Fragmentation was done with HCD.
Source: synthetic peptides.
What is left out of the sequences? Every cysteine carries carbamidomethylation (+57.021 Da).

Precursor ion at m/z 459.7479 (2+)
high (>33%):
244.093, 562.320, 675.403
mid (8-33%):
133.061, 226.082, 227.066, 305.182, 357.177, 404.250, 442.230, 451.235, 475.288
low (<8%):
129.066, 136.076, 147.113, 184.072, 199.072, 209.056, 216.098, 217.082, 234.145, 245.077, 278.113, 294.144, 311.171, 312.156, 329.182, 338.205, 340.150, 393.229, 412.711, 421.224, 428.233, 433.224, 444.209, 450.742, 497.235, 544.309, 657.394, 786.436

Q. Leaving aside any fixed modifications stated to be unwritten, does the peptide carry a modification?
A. No.

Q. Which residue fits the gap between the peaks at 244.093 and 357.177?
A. Gap of 113.084 observed, consistent with residue mass 113.084 for leucine or isoleucine (L/I).

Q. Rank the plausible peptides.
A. DQLSAVASK [0.99]

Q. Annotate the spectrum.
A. {"147.113": "y1", "234.145": "y2", "305.182": "y3", "404.250": "y4", "475.288": "y5", "562.320": "y6", "675.403": "y7", "338.205": "y7^2", "244.093": "b2", "357.177": "b3", "444.209": "b4", "544.309": "y6-18", "657.394": "y7-18", "786.436": "y8-17", "393.229": "y8-18^2", "226.082": "b2-18", "227.066": "b2-17", "340.150": "b3-17", "497.235": "b5-18", "216.098": "a2", "329.182": "a3", "450.742": "precursor-18^2", "451.235": "precursor-17^2"}

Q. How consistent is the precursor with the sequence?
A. Against the calculated m/z of 459.7482, the error is -0.6 ppm.

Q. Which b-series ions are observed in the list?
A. b2, b3 and b4.